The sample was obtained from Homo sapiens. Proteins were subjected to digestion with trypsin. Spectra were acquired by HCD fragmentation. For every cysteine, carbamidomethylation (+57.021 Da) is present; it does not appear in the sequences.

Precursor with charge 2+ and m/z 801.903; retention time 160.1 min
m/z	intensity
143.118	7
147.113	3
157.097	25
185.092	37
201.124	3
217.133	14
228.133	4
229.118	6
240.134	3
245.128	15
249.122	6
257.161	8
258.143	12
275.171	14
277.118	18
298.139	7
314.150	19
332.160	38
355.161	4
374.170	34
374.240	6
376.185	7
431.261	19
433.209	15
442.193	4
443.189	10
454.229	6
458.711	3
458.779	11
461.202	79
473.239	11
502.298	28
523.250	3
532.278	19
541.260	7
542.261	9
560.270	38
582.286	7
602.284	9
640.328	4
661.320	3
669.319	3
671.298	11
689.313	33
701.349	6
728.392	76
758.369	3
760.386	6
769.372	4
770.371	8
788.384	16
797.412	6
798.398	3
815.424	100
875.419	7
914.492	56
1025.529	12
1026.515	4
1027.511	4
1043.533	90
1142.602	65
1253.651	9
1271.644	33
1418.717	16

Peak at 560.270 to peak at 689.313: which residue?
The interval measures 129.043 and matches glutamine (Q) with deamidation, residue mass 129.043.

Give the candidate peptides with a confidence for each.
SPFEVQ[+0.9840]VSPEAGVQK, 0.99

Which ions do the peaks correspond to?
m/z 147.113: y1
m/z 157.097: a2
m/z 185.092: b2
m/z 201.124: internal-EV-CO
m/z 217.133: internal-PF-CO
m/z 228.133: internal-VQ
m/z 229.118: internal-EV
m/z 245.128: internal-PF
m/z 249.122: internal-FE-CO
m/z 257.161: y2-H2O
m/z 258.143: y2-NH3
m/z 275.171: y2
m/z 277.118: internal-FE
m/z 298.139: internal-PEA
m/z 314.150: b3-H2O
m/z 332.160: b3
m/z 355.161: internal-PEAG
m/z 374.170: internal-PFE
m/z 374.240: y3
m/z 376.185: internal-FEV
m/z 431.261: y4
m/z 433.209: a4
m/z 443.189: b4-H2O
m/z 454.229: internal-PEAGV
m/z 461.202: b4
m/z 473.239: internal-PFEV
m/z 502.298: y5
m/z 532.278: a5
m/z 542.261: b5-H2O
m/z 560.270: b5
m/z 582.286: internal-PEAGVQ
m/z 602.284: internal-PFEVQ[+0.9840]
m/z 661.320: a6
m/z 671.298: b6-H2O
m/z 689.313: b6
m/z 701.349: y13-NH3 2+
m/z 728.392: y7
m/z 760.386: a7
m/z 770.371: b7-H2O
m/z 788.384: b7
m/z 797.412: y8-H2O
m/z 798.398: y8-NH3
m/z 815.424: y8
m/z 875.419: b8
m/z 914.492: y9
m/z 1025.529: y10-H2O
m/z 1026.515: y10-NH3
m/z 1027.511: y10-NH3 isotope
m/z 1043.533: y10
m/z 1142.602: y11
m/z 1271.644: y12
m/z 1418.717: y13

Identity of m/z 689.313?
m/z: 689.313 | Ion: b6 | Description: the first 6 residues (SPFEVQ), charge 1+